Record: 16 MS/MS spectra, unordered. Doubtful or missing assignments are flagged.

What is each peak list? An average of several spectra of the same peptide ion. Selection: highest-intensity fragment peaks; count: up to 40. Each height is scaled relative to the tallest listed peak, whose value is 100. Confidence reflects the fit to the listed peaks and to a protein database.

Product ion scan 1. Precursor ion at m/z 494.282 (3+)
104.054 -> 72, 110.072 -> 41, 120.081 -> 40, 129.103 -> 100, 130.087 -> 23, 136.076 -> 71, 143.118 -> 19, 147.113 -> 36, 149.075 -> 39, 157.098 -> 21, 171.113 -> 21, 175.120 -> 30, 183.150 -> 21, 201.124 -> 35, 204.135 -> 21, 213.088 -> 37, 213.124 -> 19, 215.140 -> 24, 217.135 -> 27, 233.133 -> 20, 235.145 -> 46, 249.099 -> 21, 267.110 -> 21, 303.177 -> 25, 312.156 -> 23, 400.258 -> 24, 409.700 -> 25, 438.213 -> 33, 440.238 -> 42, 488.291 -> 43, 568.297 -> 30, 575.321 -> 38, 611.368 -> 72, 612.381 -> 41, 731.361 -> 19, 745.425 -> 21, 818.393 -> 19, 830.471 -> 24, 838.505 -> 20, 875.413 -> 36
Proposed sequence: MQPDVIVRLPQGK
Confidence: 90%
Mods: none
Elemental formula: C65H113N19O18S
Monoisotopic mass: 1479.8232 Da
Taxon: Escherichia coli
Fragment matches: {"y1": 147.113, "y2": 204.135, "y11²⁺": 611.368, "b10²⁺": 575.321, "y1-H2O": 129.103, "y1-NH3": 130.087, "precursor-H2O³⁺": 488.291, "int(PDV)": 312.156, "Imm-M": 104.054}

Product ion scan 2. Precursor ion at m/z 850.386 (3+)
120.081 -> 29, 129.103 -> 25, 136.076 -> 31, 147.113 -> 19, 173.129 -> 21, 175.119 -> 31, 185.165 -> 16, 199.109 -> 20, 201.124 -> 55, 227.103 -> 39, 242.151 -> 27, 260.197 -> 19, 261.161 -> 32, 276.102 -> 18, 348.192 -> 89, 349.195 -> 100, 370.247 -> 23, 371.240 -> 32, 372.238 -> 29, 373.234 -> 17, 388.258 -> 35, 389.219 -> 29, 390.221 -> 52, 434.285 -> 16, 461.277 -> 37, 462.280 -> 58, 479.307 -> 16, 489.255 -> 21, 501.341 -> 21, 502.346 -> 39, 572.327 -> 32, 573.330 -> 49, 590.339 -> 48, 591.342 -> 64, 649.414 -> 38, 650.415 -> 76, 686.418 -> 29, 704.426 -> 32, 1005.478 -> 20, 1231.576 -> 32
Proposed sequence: PEVPKC(cam)EWEYPEGC(cam)EQVVTGR
Confidence: 60%
Other contenders: something unlisted (confidence 40%)
Fragment matches: {"y1": 175.119, "y9": 1005.478, "y11": 1231.576, "b2": 227.103, "a2": 199.109, "Imm-Y": 136.076}

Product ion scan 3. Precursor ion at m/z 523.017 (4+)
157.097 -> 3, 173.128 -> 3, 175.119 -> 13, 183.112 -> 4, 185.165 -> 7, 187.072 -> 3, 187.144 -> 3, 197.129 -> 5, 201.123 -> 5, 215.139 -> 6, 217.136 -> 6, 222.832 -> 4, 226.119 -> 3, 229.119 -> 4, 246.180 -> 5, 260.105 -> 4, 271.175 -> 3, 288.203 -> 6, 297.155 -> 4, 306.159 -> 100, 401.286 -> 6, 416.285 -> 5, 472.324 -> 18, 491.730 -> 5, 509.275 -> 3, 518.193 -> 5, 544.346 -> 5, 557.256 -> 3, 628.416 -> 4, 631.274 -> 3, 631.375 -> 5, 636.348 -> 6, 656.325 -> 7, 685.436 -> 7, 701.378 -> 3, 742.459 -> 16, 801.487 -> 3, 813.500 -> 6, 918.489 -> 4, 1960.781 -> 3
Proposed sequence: MQEEIAQLEVTGESGAGLVK
Confidence: 90%
Mods: none
Elemental formula: C88H149N23O33S
Monoisotopic mass: 2088.0409 Da
Taxon: Escherichia coli
Fragment matches: {"y2": 246.180, "y4": 416.285, "y6": 544.346, "y7": 631.375, "y10": 918.489, "y11²⁺": 509.275, "b2": 260.105, "b4": 518.193, "b5": 631.274}

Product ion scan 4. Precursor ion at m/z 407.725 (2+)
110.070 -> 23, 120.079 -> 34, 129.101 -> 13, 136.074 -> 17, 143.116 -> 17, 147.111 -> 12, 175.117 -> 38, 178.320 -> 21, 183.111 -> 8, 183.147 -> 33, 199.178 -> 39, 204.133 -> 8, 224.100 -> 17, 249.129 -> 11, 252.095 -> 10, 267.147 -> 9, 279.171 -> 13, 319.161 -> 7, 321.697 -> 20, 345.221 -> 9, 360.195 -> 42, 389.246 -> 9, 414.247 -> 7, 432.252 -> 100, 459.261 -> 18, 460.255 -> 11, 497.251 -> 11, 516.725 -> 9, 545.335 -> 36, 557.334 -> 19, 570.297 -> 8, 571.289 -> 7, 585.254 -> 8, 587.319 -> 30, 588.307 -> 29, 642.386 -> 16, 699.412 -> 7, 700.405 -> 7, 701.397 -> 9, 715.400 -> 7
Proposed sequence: N(deam)GPIGTVR
Confidence: 99%
Mods: deamidation on N1
Elemental formula: C34H59N11O12
Monoisotopic mass: 813.4345 Da
Taxon: Escherichia coli
Fragment matches: {"y1": 175.117, "y4": 432.252, "y5": 545.335, "y6": 642.386, "y6²⁺": 321.697, "y7": 699.412, "y4-H2O": 414.247, "b3-H2O": 252.095}

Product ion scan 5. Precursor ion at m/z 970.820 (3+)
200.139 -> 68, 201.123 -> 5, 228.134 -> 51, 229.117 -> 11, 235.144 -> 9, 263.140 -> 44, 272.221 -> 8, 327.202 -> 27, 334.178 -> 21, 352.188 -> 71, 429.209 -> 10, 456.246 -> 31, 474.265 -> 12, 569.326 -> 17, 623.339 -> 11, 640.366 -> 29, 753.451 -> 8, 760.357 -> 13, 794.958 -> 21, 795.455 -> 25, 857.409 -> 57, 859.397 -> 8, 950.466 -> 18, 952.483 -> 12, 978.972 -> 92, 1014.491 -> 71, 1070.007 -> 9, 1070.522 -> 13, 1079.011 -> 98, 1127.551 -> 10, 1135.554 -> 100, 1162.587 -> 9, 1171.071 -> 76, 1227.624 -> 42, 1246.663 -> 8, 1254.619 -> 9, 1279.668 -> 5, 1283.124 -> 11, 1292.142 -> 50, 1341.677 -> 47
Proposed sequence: N(deam)IVELAIEAGC(cam)NC(cam)VASTYGVLASVSRR
Confidence: 90%
Mods: deamidation on N1, carbamidomethylation on C11 and carbamidomethylation on C13
Elemental formula: C122H204N36O42S2
Monoisotopic mass: 2909.4375 Da
Taxon: Escherichia coli
Fragment matches: {"y17²⁺": 950.466, "y18²⁺": 978.972, "y19²⁺": 1014.491, "y20²⁺": 1079.011, "y21²⁺": 1135.554, "y22²⁺": 1171.071, "y23²⁺": 1227.624, "y24²⁺": 1292.142, "y25²⁺": 1341.677, "b2": 229.117, "y20-H2O²⁺": 1070.007, "y24-H2O²⁺": 1283.124, "b6-H2O": 623.339, "a2": 201.123, "y20-H2O²⁺ M+1": 1070.522}

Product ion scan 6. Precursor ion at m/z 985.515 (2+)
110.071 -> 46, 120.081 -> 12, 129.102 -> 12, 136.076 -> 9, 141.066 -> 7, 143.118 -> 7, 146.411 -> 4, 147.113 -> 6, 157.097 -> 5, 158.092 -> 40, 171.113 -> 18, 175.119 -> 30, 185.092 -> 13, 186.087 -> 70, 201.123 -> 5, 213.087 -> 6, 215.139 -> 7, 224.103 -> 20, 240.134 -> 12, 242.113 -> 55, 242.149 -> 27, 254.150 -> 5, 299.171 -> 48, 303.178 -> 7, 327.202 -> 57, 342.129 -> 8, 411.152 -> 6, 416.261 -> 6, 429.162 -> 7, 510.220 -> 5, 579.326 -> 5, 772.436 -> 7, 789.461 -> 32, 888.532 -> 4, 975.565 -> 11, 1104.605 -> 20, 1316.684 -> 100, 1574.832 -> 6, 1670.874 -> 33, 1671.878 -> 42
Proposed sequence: N(deam)AIPSGIPDESVPLYLQR
Confidence: 99%
Mods: deamidation on N1
Elemental formula: C88H140N22O29
Monoisotopic mass: 1969.0157 Da
Taxon: Escherichia coli
Fragment matches: {"y1": 175.119, "y2": 303.178, "y3": 416.261, "y4": 579.326, "y6": 789.461, "y7": 888.532, "y8": 975.565, "y9": 1104.605, "y11": 1316.684, "y15": 1670.874, "y1-NH3": 158.092, "y6-NH3": 772.436, "int(PSG-H2O)": 224.103, "int(PSG)": 242.113, "int(PDE)": 342.129, "int(PDES)": 429.162, "Imm-Y": 136.076, "y15 M+1": 1671.878}

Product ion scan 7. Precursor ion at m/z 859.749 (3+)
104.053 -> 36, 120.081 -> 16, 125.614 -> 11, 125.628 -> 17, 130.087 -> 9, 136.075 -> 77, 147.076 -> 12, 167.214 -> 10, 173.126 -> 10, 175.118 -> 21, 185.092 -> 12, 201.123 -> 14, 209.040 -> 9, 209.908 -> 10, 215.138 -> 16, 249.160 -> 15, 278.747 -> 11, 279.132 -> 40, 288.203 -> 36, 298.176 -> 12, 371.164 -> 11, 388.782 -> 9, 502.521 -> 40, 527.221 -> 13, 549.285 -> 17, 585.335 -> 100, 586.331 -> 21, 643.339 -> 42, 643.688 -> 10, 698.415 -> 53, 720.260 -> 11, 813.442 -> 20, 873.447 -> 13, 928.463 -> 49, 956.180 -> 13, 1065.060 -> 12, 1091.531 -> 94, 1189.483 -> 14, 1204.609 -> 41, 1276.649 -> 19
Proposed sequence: N(deam)GMDMGIVNAGQLAIYDDLPAELR
Confidence: 85%
Other contenders: something unlisted (confidence 15%)
Mods: deamidation on N1
Elemental formula: C110H177N29O38S2
Monoisotopic mass: 2576.2251 Da
Taxon: Escherichia coli
Fragment matches: {"y1": 175.118, "y2": 288.203, "y5": 585.335, "y6": 698.415, "y7": 813.442, "y8": 928.463, "y9": 1091.531, "y10": 1204.609, "b7": 720.260, "b12": 1189.483, "int(NAGQ)": 371.164, "Imm-M": 104.053, "Imm-Y": 136.075, "y5 M+1": 586.331}

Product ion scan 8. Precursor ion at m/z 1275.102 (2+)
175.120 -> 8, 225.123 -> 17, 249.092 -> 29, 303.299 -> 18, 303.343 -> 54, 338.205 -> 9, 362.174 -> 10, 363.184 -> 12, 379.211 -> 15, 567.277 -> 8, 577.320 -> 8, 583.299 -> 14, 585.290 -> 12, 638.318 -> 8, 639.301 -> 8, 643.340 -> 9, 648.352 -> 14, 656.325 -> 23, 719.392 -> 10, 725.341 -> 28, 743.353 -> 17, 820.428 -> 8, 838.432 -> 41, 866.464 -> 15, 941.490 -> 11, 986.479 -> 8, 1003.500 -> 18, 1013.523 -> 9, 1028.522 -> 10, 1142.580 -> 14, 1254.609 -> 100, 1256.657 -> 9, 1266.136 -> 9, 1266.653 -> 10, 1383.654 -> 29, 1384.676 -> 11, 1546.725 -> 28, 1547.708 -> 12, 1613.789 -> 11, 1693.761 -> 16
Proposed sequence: M(ox)TLSTDGTIEDNIEFFAATIESK
Confidence: 90%
Mods: oxidation on M1
Elemental formula: C110H173N25O42S
Monoisotopic mass: 2548.1891 Da
Fragment matches: {"y3": 363.184, "y5": 577.320, "y6": 648.352, "y7": 719.392, "y8": 866.464, "y9": 1013.523, "y10": 1142.580, "y14": 1613.789, "b2": 249.092, "b3": 362.174, "precursor-H2O²⁺": 1266.136, "precursor-H2O²⁺ M+1": 1266.653}

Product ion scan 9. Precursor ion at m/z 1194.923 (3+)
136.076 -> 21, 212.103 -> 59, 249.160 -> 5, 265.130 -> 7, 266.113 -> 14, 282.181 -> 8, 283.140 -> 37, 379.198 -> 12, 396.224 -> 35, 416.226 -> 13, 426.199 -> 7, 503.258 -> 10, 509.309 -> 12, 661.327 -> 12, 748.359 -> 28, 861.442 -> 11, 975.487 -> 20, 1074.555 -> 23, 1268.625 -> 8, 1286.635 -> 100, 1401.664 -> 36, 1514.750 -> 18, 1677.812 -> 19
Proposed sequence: NPALITM(ox)FDRPTFSAGAVYIDPDVNISGTSPSGR
Confidence: 90%
Mods: oxidation on M7
Elemental formula: C157H244N42O52S
Monoisotopic mass: 3581.7460 Da
Taxon: Escherichia coli
Fragment matches: {"y4": 416.226, "y5": 503.258, "y7": 661.327, "y8": 748.359, "y9": 861.442, "y10": 975.487, "y11": 1074.555, "y13": 1286.635, "y14": 1401.664, "y15": 1514.750, "y16": 1677.812, "b2": 212.103, "b3": 283.140, "b4": 396.224, "b5": 509.309, "y13-H2O": 1268.625, "b3-H2O": 265.130, "b3-NH3": 266.113, "b4-NH3": 379.198, "int(PAL)": 282.181, "int(PDVN)": 426.199, "Imm-Y": 136.076}

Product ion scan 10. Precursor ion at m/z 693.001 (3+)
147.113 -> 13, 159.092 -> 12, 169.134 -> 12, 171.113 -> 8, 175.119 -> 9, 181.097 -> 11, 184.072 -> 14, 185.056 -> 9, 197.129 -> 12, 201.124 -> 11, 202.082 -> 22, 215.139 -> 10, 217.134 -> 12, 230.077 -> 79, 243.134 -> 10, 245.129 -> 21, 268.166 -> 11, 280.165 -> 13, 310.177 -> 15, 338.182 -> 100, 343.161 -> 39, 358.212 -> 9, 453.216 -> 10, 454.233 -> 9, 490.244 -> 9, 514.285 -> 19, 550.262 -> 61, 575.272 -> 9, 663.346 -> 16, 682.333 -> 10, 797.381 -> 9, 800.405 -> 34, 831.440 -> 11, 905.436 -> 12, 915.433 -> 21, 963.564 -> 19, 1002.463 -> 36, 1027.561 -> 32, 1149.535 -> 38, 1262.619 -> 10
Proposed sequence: N(deam)DIEGLATLFSN(deam)HIPDYR
Confidence: 99%
Mods: deamidation on N1 and deamidation on N12
Elemental formula: C92H137N23O32
Monoisotopic mass: 2075.9800 Da
Taxon: Escherichia coli
Fragment matches: {"y1": 175.119, "y2": 338.182, "y4": 550.262, "y5": 663.346, "y6": 800.405, "y7": 915.433, "y8": 1002.463, "y9": 1149.535, "y9²⁺": 575.272, "y10": 1262.619, "y11²⁺": 682.333, "int(GL)": 171.113, "int(TL-H2O)": 197.129, "int(TL)": 215.139, "int(IE)": 243.134, "int(SN(deam)HI)": 453.216}

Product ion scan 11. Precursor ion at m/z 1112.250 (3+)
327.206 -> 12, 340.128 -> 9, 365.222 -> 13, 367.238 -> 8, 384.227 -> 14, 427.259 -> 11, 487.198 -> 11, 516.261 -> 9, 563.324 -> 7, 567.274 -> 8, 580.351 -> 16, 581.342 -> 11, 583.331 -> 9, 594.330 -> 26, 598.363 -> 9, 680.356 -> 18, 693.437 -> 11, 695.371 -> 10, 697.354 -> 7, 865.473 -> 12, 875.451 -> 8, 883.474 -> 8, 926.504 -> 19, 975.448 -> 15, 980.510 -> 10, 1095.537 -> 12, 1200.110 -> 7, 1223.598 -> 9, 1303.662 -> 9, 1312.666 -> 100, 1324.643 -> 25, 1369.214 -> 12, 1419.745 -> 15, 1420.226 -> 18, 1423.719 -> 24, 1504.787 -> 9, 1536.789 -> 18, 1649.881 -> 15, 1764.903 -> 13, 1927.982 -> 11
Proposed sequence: NVLGLTLPQTLEQYDIIVTQDDAVKNMFR
Confidence: 99%
Mods: none
Elemental formula: C148H240N38O47S
Monoisotopic mass: 3333.7279 Da
Fragment matches: {"y4": 567.274, "y5": 695.371, "y7": 865.473, "y8": 980.510, "y9": 1095.537, "y10": 1223.598, "y11": 1324.643, "y12": 1423.719, "y13": 1536.789, "y14": 1649.881, "y15": 1764.903, "y16": 1927.982, "y20²⁺": 1200.110, "y22²⁺": 1312.666, "y23²⁺": 1369.214, "y24²⁺": 1419.745, "y26²⁺": 1504.787, "b3": 327.206, "b4": 384.227, "b6": 598.363, "y22-H2O²⁺": 1303.662, "b6-H2O": 580.351, "b6-NH3": 581.342, "b7-H2O": 693.437, "int(PQTLEQ)": 697.354, "y24²⁺ M+1": 1420.226}

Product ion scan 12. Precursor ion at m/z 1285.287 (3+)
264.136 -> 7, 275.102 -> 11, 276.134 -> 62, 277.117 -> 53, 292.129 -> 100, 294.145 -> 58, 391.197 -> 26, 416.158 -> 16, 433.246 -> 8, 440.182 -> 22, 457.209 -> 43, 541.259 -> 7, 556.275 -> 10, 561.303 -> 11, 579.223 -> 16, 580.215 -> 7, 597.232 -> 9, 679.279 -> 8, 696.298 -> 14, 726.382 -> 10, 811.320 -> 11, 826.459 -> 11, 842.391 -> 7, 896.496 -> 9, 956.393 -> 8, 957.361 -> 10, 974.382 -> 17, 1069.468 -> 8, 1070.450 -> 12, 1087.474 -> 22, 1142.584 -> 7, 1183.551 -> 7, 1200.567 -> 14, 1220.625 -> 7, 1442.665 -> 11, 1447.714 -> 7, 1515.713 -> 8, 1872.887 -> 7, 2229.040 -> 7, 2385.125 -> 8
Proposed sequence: NMSTYVDYIINQIDSDNKLGVGSDDTVAVGIVYQF
Confidence: 90%
Mods: none
Elemental formula: C170H261N41O59S
Monoisotopic mass: 3852.8404 Da
Taxon: Escherichia coli
Fragment matches: {"y2": 294.145, "y3": 457.209, "y4": 556.275, "y6": 726.382, "y8": 896.496, "b5": 597.232, "b6": 696.298, "b7": 811.320, "b8": 974.382, "b9": 1087.474, "b10": 1200.567, "b12": 1442.665, "y2-H2O": 276.134, "y2-NH3": 277.117, "y3-NH3": 440.182, "b4-H2O": 416.158, "b5-H2O": 579.223, "b5-NH3": 580.215, "b6-NH3": 679.279, "b8-H2O": 956.393, "b8-NH3": 957.361, "b9-H2O": 1069.468, "b9-NH3": 1070.450, "b10-NH3": 1183.551, "int(YQ-CO)": 264.136, "int(YQ)": 292.129, "int(VYQ)": 391.197, "int(GIVY)": 433.246}

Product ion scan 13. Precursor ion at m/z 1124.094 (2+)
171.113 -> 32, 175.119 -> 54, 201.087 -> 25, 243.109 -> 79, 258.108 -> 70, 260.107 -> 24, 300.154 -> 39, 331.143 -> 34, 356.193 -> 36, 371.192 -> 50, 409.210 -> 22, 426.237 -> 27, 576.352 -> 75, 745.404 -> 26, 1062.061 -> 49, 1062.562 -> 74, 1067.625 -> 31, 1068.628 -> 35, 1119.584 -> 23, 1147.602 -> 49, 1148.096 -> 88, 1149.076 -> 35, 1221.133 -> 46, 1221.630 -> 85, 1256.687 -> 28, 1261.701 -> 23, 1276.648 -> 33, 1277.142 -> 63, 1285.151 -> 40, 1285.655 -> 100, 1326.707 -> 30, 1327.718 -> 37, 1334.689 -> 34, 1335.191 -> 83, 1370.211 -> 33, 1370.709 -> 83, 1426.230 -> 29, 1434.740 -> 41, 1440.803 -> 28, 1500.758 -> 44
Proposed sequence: NQLTSNQSILMNLVDGPFKK
Confidence: 60%
Other contenders: something unlisted (confidence 40%)
Fragment matches: {"y5": 576.352, "y11": 1261.701, "b2": 243.109, "b3": 356.193}

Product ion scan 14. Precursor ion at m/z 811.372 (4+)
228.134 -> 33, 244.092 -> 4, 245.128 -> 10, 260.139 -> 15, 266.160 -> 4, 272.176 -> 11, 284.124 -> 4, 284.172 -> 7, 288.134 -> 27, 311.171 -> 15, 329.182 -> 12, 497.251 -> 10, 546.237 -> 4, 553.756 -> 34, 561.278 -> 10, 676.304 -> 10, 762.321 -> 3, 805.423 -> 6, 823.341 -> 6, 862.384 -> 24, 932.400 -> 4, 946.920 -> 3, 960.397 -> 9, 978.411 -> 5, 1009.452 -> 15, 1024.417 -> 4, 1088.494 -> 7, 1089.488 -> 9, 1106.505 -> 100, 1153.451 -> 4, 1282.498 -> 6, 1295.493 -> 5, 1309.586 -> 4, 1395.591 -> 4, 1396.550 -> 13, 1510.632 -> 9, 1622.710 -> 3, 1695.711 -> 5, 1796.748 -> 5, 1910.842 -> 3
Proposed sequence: NLTWITSYSHWFDEENIPFWDNYHK
Confidence: 90%
Mods: none
Elemental formula: C154H200N36O43
Monoisotopic mass: 3241.4570 Da
Taxon: Escherichia coli
Fragment matches: {"y2": 284.172, "y4": 561.278, "y5": 676.304, "y6": 862.384, "y6³⁺": 288.134, "y7": 1009.452, "y8": 1106.505, "y8²⁺": 553.756, "b2": 228.134, "b3": 329.182, "y2-H2O": 266.160, "y8-H2O": 1088.494, "y8-NH3": 1089.488, "b3-H2O": 311.171, "b4-H2O": 497.251, "int(EN)": 244.092, "int(PF)": 245.128, "int(PFWD)": 546.237, "int(PFWDNY)": 823.341}

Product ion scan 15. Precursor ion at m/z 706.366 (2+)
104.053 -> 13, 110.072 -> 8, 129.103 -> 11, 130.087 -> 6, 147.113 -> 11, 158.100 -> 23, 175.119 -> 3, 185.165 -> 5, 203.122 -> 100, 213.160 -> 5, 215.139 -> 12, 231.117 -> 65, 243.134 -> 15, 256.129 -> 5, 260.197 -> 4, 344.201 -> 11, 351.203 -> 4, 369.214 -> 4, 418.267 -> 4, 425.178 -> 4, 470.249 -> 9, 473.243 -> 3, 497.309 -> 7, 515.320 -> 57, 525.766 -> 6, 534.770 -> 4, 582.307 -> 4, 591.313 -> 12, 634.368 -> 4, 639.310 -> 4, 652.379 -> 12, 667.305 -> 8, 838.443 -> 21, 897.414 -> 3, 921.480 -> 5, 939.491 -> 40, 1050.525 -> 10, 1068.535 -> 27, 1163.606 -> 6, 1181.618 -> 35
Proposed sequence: MVLETGEHPGTLK
Confidence: 99%
Mods: none
Elemental formula: C61H102N16O20S
Monoisotopic mass: 1410.7177 Da
Fragment matches: {"y1": 147.113, "y2": 260.197, "y4": 418.267, "y5": 515.320, "y6": 652.379, "y8": 838.443, "y9": 939.491, "y9²⁺": 470.249, "y10": 1068.535, "y10²⁺": 534.770, "y11": 1181.618, "y11²⁺": 591.313, "b2": 231.117, "b3": 344.201, "b4": 473.243, "b8": 897.414, "y1-H2O": 129.103, "y1-NH3": 130.087, "y5-H2O": 497.309, "y6-H2O": 634.368, "y9-H2O": 921.480, "y10-H2O": 1050.525, "y10-H2O²⁺": 525.766, "y11-H2O": 1163.606, "y11-H2O²⁺": 582.307, "a2": 203.122, "int(VL-CO)": 185.165, "int(VL)": 213.160, "int(TL)": 215.139, "int(LE)": 243.134, "int(PGT)": 256.129, "int(PGTL)": 369.214, "int(TGEH)": 425.178, "Imm-M": 104.053, "Imm-H": 110.072}

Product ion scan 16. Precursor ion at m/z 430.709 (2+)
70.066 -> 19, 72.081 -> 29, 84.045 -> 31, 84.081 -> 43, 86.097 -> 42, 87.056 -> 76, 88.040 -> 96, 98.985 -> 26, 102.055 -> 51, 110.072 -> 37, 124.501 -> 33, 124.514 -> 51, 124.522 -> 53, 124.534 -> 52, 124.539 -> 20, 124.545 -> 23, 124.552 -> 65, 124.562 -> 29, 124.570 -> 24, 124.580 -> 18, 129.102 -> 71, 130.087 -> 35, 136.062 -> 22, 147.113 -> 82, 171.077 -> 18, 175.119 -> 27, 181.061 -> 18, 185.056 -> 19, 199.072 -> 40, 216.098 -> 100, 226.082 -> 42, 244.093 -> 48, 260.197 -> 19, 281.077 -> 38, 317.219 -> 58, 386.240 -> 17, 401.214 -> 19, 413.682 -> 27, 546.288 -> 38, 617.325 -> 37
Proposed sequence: NEANN(deam)GLK
Confidence: 95%
Other contenders: NEAN(deam)NGLK (confidence 5%)
The doubt is over which residue is modified.
Mods: deamidation on N5
Elemental formula: C34H57N11O15
Monoisotopic mass: 859.4036 Da
Taxon: Escherichia coli
Fragment matches for the leading candidate: {"y1": 147.113, "y2": 260.197, "y3": 317.219, "y5": 546.288, "y6": 617.325, "b2": 244.093, "y1-H2O": 129.102, "y1-NH3": 130.087, "b2-H2O": 226.082, "a1": 87.056, "a2": 216.098, "Imm-E-H2O": 84.045, "Imm-K-NH3": 84.081, "Imm-L/I": 86.097, "Imm-E": 102.055}

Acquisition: Species of origin: Escherichia coli. Precursors were fragmented using HCD.